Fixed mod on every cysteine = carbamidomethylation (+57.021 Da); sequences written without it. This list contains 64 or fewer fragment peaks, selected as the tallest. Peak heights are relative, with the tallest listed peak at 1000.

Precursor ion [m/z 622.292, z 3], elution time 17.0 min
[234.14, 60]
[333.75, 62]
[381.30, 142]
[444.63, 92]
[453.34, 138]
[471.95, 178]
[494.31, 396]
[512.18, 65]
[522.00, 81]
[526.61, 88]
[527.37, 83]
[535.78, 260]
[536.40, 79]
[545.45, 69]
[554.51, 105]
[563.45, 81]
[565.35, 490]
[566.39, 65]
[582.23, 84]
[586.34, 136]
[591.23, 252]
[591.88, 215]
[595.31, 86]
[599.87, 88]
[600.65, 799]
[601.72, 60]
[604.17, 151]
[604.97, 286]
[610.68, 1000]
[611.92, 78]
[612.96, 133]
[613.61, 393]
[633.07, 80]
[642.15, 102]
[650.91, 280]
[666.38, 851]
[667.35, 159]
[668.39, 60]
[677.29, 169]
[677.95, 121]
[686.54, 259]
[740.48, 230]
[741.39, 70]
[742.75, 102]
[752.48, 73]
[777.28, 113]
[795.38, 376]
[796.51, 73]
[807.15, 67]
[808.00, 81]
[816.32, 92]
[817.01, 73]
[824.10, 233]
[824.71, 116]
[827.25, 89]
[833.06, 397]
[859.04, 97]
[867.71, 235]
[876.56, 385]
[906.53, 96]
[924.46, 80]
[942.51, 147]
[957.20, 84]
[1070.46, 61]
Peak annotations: [(234.14, "y2"), (381.30, "y3"), (494.31, "y4"), (565.35, "y5"), (666.38, "y6"), (333.75, "y6++"), (795.38, "y7"), (563.45, "y10++"), (612.96, "y11++"), (833.06, "y15++"), (876.56, "y16++"), (740.48, "b7"), (942.51, "b9"), (471.95, "b9++"), (1070.46, "b10"), (535.78, "b10++"), (600.65, "b11++"), (650.91, "b12++"), (686.54, "b13++"), (742.75, "b14++"), (816.32, "b15++"), (824.10, "y15-H2O++"), (924.46, "b9-H2O"), (566.39, "y5 M+1"), (667.35, "y6 M+1"), (741.39, "b7 M+1"), (796.51, "y7 M+1")]
Suggested sequence: ISDSHTVSDQETALM(ox)SK
Reliability: secure, 99%
Molecular formula: C75H125N21O32S | Share of listed intensity explained: 55% | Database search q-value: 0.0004 | Precursor neutral mass: 1863.854 Da | Residues the ladder does not order: D3-T6, S8-D9, S16-K17

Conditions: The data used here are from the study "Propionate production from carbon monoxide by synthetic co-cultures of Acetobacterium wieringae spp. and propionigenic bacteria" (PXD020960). Organisms in this study: Acetobacterium wieringae and Anaerotignum neopropionicum DSM 3847. The sample: strain: Acetobacterium wieringae strain JM + Anaerotignum neopropionicum DSM 3847; material: cell pellet; treatment: carbon monoxide with 20 mM acetate; medium: basal medium with 1 mM formate, 0.1 g/L yeast extract, 20 mM acetate, CO/N2/CO2 (50:30:20) headspace; time: day 15; extract: SDS lysate, in-gel trypsin digest; fraction: gel slice 2. Peptides were produced with trypsin as the protease. Note that the data were acquired on LTQ Orbitrap with CID fragmentation. Fragment tolerance: 0.5 m/z.